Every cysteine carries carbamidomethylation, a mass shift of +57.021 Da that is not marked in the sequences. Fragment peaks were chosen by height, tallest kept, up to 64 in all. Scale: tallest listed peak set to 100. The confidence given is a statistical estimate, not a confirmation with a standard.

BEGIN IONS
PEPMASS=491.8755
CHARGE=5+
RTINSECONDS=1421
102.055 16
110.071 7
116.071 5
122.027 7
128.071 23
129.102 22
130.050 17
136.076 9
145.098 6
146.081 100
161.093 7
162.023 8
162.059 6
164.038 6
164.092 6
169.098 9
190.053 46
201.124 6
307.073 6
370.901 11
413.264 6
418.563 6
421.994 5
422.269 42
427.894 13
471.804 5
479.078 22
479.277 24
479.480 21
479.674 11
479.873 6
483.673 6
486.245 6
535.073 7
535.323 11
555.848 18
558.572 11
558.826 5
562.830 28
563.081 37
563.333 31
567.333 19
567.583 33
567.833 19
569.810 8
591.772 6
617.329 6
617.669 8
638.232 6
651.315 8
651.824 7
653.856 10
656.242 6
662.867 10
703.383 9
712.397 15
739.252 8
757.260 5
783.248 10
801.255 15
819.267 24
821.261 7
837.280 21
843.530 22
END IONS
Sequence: (ac)-M(ox)EGVEEKKKEVPAVPETLKKK, probability 0.60
Observed mass: 2454.341 Da
What each peak is:
- imm E, 102.055
- y1-H2O, 129.102
- a1, 162.059
- b1, 190.053
- y10 3+, 370.901
- y7-H2O 2+, 413.264
- y7 2+, 422.269
- y8 2+, 471.804
- p-CH4SO 5+, 479.078
- p-CH4SO 5+ isotope, 479.277
- p-CH4SO 5+ 2nd isotope, 479.480
- y10 2+, 555.848
- y7, 843.530

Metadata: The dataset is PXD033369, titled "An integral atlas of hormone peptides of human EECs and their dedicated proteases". The sample was prepared from Homo sapiens. Lysates: urea lysis, methanol/chloroform peptide extraction; supernatants acidified. Reduction/alkylation, Oasis HLB SPE. Nano-LC C18 (Poroshell 50 cm), 95 min gradient, Orbitrap Exploris 480 DDA, stepped HCD. Sample details: genotype: CPE knockout. Which protease was used? None; the peptides were measured undigested. For these measurements the instrument was Orbitrap Exploris 480.